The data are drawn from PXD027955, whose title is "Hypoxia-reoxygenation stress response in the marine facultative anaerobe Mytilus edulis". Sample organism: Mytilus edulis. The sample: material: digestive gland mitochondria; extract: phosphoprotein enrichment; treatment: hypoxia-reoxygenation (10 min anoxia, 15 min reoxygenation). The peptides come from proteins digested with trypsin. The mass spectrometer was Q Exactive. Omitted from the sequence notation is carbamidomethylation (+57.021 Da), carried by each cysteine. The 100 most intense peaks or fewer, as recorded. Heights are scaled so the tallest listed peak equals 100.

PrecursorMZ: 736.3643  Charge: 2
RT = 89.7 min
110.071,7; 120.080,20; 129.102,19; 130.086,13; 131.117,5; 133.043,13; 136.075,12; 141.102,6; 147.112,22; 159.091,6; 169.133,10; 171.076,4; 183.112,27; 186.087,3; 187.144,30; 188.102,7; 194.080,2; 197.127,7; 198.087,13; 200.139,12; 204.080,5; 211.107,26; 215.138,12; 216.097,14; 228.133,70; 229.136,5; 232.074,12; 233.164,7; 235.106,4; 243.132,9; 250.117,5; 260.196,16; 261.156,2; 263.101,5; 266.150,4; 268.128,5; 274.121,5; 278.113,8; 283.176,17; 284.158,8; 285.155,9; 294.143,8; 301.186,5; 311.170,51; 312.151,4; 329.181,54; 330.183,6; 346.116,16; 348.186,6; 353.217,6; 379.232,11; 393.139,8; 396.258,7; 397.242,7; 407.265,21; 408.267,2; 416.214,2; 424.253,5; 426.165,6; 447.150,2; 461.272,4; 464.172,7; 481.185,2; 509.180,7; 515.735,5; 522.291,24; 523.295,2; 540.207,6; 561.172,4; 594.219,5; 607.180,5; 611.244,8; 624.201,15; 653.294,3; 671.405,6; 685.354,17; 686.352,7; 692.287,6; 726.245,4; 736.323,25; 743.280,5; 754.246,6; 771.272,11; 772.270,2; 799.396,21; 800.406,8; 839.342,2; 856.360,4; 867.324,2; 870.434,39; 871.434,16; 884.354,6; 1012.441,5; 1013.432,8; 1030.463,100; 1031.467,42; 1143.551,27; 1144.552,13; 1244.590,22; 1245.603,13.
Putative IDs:
1. LNTICANYDFIK, 0.99
Molecular formula: C66H102N16O20S | Monoisotopic mass: 1470.7177 Da | Mass error: -2.5 ppm | Backbone bonds with an ion: 10 of 11 | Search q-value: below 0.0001 | Measured neutral mass: 1470.714 Da
What each peak is:
mz,ion
147.112,y1
260.196,y2
407.265,y3
522.291,y4
685.354,y5
799.396,y6
870.434,y7
1030.463,y8
515.735,y8^2
1143.551,y9
1244.590,y10
228.133,b2
329.181,b3
129.102,y1-H2O
130.086,y1-NH3
1013.432,y8-NH3
211.107,b2-NH3
311.170,b3-H2O
312.151,b3-NH3
424.253,b4-H2O
200.139,a2
301.186,a3
186.087,internal-AN
187.144,internal-TI-CO
188.102,internal-NT-CO
197.127,internal-TI-H2O
198.087,internal-NT-H2O
204.080,internal-CA-CO
215.138,internal-TI
216.097,internal-NT
232.074,internal-CA
235.106,internal-DF-CO
250.117,internal-NY-CO
263.101,internal-DF
274.121,internal-IC
278.113,internal-NY
346.116,internal-CAN
393.139,internal-NYD
426.165,internal-YDF
509.180,internal-CANY
540.207,internal-NYDF
120.080,Imm-F
133.043,Imm-C(cam)
136.075,Imm-Y
229.136,b2+i
330.183,b3+i
408.267,y3+i
523.295,y4+i
686.352,y5+i
800.406,y6+i
871.434,y7+i
1031.467,y8+i
1144.552,y9+i
1245.603,y10+i